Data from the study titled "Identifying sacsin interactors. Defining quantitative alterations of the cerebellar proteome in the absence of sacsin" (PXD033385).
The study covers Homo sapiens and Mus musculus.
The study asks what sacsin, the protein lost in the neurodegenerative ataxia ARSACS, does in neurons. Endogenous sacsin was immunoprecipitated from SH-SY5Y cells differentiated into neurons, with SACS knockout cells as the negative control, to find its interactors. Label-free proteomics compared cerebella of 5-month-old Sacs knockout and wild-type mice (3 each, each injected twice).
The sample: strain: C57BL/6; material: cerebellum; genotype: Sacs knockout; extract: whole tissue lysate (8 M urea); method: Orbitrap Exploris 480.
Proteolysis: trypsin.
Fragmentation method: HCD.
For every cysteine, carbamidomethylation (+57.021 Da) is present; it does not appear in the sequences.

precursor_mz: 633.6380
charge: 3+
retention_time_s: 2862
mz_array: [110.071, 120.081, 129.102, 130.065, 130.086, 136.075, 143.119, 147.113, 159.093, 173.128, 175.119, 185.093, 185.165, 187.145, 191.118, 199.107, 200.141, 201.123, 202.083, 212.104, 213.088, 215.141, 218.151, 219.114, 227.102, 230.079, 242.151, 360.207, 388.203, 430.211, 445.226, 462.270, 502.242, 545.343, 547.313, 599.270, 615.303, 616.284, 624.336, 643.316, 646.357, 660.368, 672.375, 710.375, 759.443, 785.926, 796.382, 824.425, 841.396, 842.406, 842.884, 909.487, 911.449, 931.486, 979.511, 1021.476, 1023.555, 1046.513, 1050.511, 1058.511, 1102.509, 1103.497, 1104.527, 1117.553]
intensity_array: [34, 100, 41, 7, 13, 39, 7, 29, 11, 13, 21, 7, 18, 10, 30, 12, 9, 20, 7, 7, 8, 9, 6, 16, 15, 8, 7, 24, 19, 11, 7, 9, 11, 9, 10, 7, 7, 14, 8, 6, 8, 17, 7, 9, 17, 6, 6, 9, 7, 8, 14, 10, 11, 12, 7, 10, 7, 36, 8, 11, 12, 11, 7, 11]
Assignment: LSTEPSPEFSNYSEIAK
How sure: very high
Alternatives: none close
Mods: none
Molecular formula: C84H127N19O31
Precursor error: -1.2 ppm
Share of listed intensity explained: 37%
Cleavages seen: 9 of 16
Source protein: Reticulon-4 (Rtn4, Q99P72)
Location: 685-701
Organism: Mus musculus
Precursor neutral mass: 1897.892 Da
Residues the ladder does not order: L1-S2, T3-S6, P7-E8, S13-I15
Fragment assignments: Imm-F = 120.081 | y1-H2O = 129.102 | Imm-Y = 136.075 | y1 = 147.113 | b2 = 201.123 | y1-NH3 = 130.086 | a2 = 173.128 | y8 = 911.449 | y9 = 1058.511 | y5 = 547.313 | y6 = 710.375 | y7 = 824.425 | y2-H2O = 200.141 | b6 = 615.303 | b8 = 841.396 | y2 = 218.151